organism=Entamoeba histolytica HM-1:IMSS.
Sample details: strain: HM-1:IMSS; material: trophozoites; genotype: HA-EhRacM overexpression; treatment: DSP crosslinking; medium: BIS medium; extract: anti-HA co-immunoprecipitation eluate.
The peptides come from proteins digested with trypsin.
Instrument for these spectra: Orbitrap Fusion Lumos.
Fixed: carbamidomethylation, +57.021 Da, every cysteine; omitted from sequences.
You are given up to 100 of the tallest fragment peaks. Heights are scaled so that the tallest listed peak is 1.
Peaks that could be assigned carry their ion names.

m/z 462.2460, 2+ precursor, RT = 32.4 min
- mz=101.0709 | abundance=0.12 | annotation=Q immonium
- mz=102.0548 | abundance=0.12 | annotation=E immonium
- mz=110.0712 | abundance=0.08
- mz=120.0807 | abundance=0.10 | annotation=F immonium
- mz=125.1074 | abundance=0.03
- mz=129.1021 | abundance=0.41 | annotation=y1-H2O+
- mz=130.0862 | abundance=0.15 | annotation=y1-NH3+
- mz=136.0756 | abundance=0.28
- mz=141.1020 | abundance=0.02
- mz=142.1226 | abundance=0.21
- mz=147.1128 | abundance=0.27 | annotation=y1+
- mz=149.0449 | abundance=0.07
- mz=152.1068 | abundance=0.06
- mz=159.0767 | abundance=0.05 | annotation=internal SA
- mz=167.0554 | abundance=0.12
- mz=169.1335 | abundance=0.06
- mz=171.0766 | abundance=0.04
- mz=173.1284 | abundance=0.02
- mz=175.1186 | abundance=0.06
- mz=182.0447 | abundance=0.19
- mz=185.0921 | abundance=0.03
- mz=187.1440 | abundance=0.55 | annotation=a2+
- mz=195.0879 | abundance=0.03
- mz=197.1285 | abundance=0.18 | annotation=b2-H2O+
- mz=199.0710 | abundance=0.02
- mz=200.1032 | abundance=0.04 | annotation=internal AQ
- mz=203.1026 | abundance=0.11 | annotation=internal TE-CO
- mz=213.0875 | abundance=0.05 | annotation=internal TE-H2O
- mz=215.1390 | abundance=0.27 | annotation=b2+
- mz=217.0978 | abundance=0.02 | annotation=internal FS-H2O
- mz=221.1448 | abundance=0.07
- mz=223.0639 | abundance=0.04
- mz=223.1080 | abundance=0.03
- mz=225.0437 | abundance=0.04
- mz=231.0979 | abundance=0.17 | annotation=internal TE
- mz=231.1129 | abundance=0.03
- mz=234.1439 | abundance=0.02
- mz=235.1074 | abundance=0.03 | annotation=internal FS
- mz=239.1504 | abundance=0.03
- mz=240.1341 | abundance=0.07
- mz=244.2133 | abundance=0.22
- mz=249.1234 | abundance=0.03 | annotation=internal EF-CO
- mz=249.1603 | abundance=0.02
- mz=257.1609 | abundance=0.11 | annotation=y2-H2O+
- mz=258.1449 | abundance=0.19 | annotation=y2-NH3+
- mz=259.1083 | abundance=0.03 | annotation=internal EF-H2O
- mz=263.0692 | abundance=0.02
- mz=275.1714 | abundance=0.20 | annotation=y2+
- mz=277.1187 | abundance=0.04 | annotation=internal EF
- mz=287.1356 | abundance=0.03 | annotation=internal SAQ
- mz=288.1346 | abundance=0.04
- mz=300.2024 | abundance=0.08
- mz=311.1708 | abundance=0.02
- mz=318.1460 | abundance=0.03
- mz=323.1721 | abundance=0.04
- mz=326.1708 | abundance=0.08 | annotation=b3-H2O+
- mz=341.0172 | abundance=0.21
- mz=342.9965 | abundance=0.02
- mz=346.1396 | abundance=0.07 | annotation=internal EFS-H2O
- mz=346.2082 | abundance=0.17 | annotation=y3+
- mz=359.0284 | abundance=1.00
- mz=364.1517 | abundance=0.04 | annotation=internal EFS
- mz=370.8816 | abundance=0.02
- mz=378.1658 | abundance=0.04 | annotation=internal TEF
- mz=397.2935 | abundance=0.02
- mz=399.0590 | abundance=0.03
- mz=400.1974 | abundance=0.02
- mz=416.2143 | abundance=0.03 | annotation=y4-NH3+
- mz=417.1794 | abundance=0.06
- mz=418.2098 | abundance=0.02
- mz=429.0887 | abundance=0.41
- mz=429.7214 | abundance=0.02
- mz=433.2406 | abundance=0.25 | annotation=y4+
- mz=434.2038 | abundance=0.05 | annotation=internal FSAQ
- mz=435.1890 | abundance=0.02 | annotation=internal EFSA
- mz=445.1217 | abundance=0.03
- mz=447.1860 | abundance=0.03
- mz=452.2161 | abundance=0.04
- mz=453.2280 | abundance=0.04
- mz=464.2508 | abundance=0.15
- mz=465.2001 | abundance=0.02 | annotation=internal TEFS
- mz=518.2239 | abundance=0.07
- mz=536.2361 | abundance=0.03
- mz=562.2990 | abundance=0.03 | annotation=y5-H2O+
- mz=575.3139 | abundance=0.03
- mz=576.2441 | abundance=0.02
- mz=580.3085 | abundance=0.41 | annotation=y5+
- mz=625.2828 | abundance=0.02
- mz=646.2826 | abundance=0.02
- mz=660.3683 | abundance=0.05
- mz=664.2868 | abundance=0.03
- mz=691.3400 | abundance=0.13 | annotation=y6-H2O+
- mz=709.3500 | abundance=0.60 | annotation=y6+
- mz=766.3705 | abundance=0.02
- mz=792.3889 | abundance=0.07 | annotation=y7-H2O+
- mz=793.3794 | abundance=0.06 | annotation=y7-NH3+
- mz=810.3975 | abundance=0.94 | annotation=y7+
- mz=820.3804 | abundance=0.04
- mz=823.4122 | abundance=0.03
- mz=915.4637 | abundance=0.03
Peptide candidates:
1. ITEFSAQK, confident, 99%
PTMs: none
Elemental formula: C41H66N10O14
Precursor mass error: +1.6 ppm
Intensity explained: 57%
Backbone bonds with an ion: 7 of 7
Species: Entamoeba histolytica
Neutral mass: 922.477 Da
Order not fixed by the main ion series: none